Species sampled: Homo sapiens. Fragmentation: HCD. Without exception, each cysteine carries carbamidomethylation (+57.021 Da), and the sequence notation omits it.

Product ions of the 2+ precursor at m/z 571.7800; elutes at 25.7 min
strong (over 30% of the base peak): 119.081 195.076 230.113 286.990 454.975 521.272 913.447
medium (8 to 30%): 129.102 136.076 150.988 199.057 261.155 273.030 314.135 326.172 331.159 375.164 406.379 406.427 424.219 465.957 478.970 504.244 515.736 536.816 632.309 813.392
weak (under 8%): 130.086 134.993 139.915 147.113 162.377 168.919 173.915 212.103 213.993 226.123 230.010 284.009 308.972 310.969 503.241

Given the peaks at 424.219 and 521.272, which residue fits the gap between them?
Gap of 97.053 observed, consistent with residue mass 97.053 for proline (P).

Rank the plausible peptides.
1. TQTYQPYNK (90%)

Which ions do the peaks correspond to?
y1-H2O: 129.102
y1-NH3: 130.086
Y immonium: 136.076
y1: 147.113
b2-H2O: 212.103
b2: 230.113
y2: 261.155
b3-NH3: 314.135
b3: 331.159
internal-PYN: 375.164
y3: 424.219
y4-NH3: 504.244
y4: 521.272
y5-NH3: 632.309
y7: 913.447

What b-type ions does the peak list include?
b2 and b3.

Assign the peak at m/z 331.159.
At m/z 331.159 the ion is b3, which denotes the first 3 residues (TQT), charge 1+.